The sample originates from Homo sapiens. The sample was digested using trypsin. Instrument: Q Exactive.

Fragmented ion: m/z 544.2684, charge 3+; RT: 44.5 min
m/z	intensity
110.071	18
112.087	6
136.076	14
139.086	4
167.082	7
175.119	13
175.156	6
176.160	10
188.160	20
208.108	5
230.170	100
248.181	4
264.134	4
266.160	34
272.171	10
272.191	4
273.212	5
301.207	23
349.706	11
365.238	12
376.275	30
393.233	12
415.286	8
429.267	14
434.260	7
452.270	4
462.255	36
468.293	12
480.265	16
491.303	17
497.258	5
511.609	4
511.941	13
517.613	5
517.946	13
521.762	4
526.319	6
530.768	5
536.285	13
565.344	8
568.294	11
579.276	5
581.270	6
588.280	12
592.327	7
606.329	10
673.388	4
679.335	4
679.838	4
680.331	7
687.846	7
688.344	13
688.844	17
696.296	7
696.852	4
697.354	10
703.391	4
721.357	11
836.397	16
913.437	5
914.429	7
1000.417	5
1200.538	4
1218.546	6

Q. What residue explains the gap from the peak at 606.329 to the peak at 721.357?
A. The spacing of 115.028 matches aspartate (D), whose residue mass is 115.027.

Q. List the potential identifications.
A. [TMT6plex]-YS[Phospho]PPRDDDK[TMT6plex]
Confidence: 0.99

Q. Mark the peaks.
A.
- 230.170: tag ion
- 462.255: b2-98
- 376.275: y1
- 491.303: y2
- 136.076: Imm-Y
- 536.285: y7^2
- 393.233: b1
- 365.238: a1
- 721.357: y4
- 606.329: y3
- 696.296: int PPRDDD
- 112.087: Imm-R-17
- 581.270: int PPRDD
- 579.276: b8-98^2
- 521.762: b7-98^2
- 511.609: p-98^3

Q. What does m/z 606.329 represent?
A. m/z: 606.329 | Ion: y3 | Description: the last 3 residues (DDK), charge 1+

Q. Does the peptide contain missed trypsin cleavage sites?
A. Total missed: 1 (after R5).

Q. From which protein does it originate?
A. E3 ubiquitin-protein ligase TRIP12 (TRIP12, Q14669), residues 1015 to 1023.

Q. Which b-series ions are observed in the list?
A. b1.